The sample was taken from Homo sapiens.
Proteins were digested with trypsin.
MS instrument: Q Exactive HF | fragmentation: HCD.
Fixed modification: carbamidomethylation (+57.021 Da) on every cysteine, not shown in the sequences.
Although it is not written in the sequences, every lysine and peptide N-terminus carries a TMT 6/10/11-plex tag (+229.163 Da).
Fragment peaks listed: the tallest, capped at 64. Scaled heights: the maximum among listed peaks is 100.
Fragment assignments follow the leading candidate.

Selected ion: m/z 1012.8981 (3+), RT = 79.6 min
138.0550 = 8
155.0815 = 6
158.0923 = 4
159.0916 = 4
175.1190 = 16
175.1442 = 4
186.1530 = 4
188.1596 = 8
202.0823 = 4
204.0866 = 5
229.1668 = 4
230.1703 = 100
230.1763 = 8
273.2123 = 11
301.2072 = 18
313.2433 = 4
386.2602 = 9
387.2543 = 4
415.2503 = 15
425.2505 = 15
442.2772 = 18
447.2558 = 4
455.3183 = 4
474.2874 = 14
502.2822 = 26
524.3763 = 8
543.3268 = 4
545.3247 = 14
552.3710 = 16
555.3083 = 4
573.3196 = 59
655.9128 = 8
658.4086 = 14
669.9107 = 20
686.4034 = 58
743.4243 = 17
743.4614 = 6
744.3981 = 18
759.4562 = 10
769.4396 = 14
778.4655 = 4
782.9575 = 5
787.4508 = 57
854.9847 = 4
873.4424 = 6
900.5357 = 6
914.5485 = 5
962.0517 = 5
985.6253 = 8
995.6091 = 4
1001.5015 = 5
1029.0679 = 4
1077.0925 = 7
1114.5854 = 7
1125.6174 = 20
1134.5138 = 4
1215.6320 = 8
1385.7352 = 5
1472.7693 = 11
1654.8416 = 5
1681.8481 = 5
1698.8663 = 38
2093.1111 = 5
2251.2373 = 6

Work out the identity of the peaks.
175.1190 y1
442.2772 y4
543.3268 y5
744.3981 y7
873.4424 y8
1001.5015 y9
1114.5854 y10
1215.6320 y11
1385.7352 y13
1472.7693 y14
1698.8663 y16
1077.0925 y18²⁺
1125.6174 y19²⁺
301.2072 b1
415.2503 b2
502.2822 b3
573.3196 b4
686.4034 b5
787.4508 b6
669.9107 b9²⁺
782.9575 b11²⁺
854.9847 b13²⁺
962.0517 b15²⁺
158.0923 y1-NH3
425.2505 y4-NH3
1681.8481 y16-NH3
555.3083 b4-H2O
769.4396 b6-H2O
273.2123 a1
387.2543 a2
474.2874 a3
545.3247 a4
658.4086 a5
759.4562 a6
155.0815 PG internal
202.0823 NS internal
455.3183 PK internal
552.3710 PPK internal
778.4655 PPKPE internal
230.1703 cleaved tag

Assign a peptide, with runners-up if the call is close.
- ANSALTPPKPESGLTLQESNTPGLR - 99%